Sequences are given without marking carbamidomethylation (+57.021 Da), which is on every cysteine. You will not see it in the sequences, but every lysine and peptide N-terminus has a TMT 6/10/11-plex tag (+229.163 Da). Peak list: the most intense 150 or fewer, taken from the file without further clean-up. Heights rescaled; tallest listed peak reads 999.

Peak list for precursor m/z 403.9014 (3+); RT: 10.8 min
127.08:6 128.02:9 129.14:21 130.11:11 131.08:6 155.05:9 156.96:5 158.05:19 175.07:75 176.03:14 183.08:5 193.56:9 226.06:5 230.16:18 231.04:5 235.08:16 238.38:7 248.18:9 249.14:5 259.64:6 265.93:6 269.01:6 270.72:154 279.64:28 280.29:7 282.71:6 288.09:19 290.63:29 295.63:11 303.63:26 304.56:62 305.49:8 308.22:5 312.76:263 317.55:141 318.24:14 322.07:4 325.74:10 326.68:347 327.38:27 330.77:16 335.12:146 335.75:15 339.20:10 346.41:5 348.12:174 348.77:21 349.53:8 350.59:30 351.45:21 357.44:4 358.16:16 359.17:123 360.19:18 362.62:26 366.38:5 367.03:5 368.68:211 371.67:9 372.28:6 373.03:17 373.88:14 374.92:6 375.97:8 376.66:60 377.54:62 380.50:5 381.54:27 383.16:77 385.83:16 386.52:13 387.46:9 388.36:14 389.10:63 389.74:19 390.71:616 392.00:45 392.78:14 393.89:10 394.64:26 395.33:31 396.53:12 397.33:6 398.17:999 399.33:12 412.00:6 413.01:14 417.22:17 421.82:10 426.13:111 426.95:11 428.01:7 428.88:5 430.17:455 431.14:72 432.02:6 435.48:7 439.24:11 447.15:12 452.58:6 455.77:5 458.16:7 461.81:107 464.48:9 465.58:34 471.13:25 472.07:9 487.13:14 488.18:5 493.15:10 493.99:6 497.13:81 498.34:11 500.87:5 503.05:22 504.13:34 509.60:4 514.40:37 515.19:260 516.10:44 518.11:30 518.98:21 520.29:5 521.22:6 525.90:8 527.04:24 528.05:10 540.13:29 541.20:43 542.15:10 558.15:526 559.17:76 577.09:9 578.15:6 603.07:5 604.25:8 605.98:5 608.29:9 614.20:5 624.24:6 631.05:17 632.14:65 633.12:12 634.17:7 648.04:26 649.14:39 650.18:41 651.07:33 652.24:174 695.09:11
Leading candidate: SPTHQAALR (confident, 99%)
Formula: C49[13C]4H89N16[15N]O15 | Backbone bonds with an ion: 6 of 8 | Neutral mass: 1208.682 Da | Order not fixed by the main ion series: S1-T3
Ions assigned:
175.07,y1
279.64,y5++
317.55,b4-H2O++
326.68,b4++
348.12,y6++
359.17,y3
360.19,y3 isotope
390.71,b5++
398.17,precursor-H2O+++
426.13,b6++
430.17,y4
431.14,y4 isotope
461.81,b7++
497.13,b3-H2O
515.19,b3
516.10,b3 isotope
558.15,y5
559.17,y5 isotope
652.24,b4

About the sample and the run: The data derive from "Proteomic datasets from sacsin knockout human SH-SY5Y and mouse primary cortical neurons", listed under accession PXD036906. The biological source of the sample is Mus musculus. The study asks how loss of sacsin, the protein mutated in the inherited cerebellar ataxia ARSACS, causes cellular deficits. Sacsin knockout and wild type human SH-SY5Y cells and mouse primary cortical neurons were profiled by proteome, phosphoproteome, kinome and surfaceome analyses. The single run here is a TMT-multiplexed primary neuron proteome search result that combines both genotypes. Digest: trypsin. Ions fragmented via CID. Low-resolution MS/MS; allow 0.5 m/z on fragment masses.